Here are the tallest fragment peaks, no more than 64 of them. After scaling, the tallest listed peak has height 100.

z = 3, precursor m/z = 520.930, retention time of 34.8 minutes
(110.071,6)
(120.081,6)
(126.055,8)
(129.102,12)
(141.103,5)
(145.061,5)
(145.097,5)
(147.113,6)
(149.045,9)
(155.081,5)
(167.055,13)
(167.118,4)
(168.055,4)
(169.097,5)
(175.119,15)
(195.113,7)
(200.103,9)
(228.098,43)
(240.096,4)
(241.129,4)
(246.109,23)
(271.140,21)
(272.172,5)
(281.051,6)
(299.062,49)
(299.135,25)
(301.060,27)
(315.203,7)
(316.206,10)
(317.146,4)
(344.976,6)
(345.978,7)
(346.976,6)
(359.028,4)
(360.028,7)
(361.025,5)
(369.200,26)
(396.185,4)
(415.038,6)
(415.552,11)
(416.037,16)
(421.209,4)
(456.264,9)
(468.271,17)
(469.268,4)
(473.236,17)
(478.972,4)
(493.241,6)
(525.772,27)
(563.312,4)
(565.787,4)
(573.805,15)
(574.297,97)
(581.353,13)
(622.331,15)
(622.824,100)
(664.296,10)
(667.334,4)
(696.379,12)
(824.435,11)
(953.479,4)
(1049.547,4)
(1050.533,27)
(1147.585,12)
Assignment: SGTAPPPQ(+0.98)QDLVGHR
Reliability: good
Competing matches: -
Elemental formula: C66H105N21O23; Share of listed intensity explained: 59%; Bonds covered: 12 of 14; Organism: Homo sapiens; Residues the ladder does not order: S1-G2, G13-H14
Peak assignments:
y_1	175.119
y_3	369.200
y_4	468.271
y_5	581.353
y_6	696.379
y_7	824.435
y_8	953.479
y_9	1050.533
y_9^2+	525.772
y_10	1147.585
y_10^2+	574.297
y_11^2+	622.824
b_2	145.061
b_3	246.109
b_4	317.146
y_10-17^2+	565.787
b_3-18	228.098
b_4-18	299.135
b_5-18	396.185
b_6-18	493.241
int(AP-28)	141.103
int(PP-28)	167.118
int(AP)	169.097
int(PP)	195.113
int(PPPQ(+0.98))	421.209
int(PPPQ(+0.98)QD)	664.296
immonium H	110.071

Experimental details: The sample was sourced from Homo sapiens. Protease for the digest: trypsin. Fragment ions were generated by HCD.